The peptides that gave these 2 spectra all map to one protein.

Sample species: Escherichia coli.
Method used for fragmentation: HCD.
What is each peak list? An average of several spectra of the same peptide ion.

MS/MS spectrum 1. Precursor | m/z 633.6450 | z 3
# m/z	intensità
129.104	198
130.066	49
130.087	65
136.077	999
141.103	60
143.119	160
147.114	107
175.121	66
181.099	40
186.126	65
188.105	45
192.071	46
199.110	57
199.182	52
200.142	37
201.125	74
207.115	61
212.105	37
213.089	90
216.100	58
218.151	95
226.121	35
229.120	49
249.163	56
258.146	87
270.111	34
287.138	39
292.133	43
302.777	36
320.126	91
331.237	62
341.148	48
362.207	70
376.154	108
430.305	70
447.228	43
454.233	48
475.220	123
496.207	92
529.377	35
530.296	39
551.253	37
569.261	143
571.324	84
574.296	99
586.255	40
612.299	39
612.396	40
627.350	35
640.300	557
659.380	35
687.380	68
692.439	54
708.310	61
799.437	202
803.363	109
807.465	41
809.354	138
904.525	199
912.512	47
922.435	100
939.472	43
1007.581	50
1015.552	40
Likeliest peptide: M[Oxidation]ADAIDAYQPDYVVLAK
Probability correct: 99%
Peak identities: 129.104 is y1-18 | 130.087 is y1-17 | 136.077 is immonium Y | 147.114 is y1 | 200.142 is y2-18 | 201.125 is y2-17 | 218.151 is y2 | 270.111 is b3-64 | 331.237 is y3 | 341.148 is b4-64 | 362.207 is internal-YVV | 376.154 is internal-PDY | 430.305 is y4 | 454.233 is b5-64 | 475.220 is internal-PDYV | 529.377 is y5 | 569.261 is b6-64 | 574.296 is internal-PDYVV | 640.300 is b7-64 | 687.380 is internal-PDYVVL | 692.439 is y6 | 803.363 is b8-64 | 807.465 is y7 | 904.525 is y8 | 1015.552 is y9-17

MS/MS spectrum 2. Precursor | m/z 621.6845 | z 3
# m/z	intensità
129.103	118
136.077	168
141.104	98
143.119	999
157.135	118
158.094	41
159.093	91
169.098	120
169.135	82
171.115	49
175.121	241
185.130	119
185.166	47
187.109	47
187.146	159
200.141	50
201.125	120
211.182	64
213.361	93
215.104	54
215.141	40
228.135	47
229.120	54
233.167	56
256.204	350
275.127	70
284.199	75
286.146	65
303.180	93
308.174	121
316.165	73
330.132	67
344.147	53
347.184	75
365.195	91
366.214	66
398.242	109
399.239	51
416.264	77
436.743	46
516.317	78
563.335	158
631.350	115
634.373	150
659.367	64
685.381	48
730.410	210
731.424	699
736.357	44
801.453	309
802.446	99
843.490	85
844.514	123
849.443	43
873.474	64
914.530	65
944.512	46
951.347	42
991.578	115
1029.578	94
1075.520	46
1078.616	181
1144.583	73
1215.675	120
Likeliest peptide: [Carbamidomethyl]-IINIHHSFLPAFIGAR
Probability correct: 99%
Peak identities: 141.104 is internal-PA-28 | 143.119 is a1 | 158.094 is y1-17 | 169.098 is internal-PA | 171.115 is b1 | 175.121 is y1 | 200.141 is internal-IN-28 | 228.135 is internal-IN | 256.204 is a2 | 275.127 is internal-HH | 284.199 is b2 | 303.180 is y3 | 316.165 is internal-PAF | 365.195 is internal-NIH | 366.214 is y7^2+ | 398.242 is b3 | 399.239 is y4-17 | 416.264 is y4 | 436.743 is b7^2+ | 563.335 is y5 | 634.373 is y6 | 731.424 is y7 | 844.514 is y8 | 991.578 is y9 | 1078.616 is y10 | 1215.675 is y11

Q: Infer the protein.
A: Formyltetrahydrofolate deformylase (purU, P37051).

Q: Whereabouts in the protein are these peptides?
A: MADAIDAYQPDYVVLAK (152-168), IINIHHSFLPAFIGAR (185-200).

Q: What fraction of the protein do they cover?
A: 12% of the protein: 33 of 280 residues.